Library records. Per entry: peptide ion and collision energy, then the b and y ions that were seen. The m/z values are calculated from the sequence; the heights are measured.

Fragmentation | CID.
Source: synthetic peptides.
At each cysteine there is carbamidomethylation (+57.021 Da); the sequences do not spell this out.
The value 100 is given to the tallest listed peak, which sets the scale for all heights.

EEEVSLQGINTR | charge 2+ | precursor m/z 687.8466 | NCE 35
259.09;5 "b2"
276.17;7 "y2"
344.69;5 "y6^2"
388.14;10 "b3"
390.21;62 "y3"
401.23;1 "y7^2"
444.75;2 "y8^2"
487.20;10 "b4"
494.28;4 "y9^2"
503.29;12 "y4"
558.80;9 "y10^2"
560.32;100 "y5"
574.24;9 "b5"
623.33;5 "y11^2"
801.46;22 "y7"
815.38;23 "b7"
872.40;6 "b8"
888.49;85 "y8"
985.48;18 "b9"
987.56;17 "y9"
1099.53;7 "b10"
1116.60;9 "y10"
1200.57;3 "b11"
1245.64;4 "y11"

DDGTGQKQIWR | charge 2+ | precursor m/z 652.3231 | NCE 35
288.08;8 "b3"
361.20;12 "y2"
389.13;4 "b4"
458.26;8 "y7^2"
474.28;15 "y3"
508.79;15 "y8^2"
537.30;100 "y9^2"
565.27;8 "b10^2"
574.21;12 "b6"
594.81;69 "y10^2"
602.34;35 "y4"
702.31;4 "b7"
730.44;27 "y5"
830.36;19 "b8"
858.49;12 "y6"
915.52;15 "y7"
943.45;8 "b9"

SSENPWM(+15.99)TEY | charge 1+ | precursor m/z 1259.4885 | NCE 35
515.21;1 "b5"
559.21;5 "y4"
701.29;10 "b6"
745.29;3 "y5"
842.34;100 "y6"
848.32;46 "b7"
949.37;34 "b8"
956.38;25 "y7"
1078.41;95 "b9"
1085.42;5 "y8"

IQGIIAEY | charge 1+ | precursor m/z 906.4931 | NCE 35
299.17;11 "b3"
311.12;2 "y2"
382.16;4 "y3"
412.26;25 "b4"
495.24;12 "y4"
525.34;24 "b5"
596.38;26 "b6"
608.33;4 "y5"
665.35;13 "y6"
725.42;100 "b7"
793.41;4 "y7"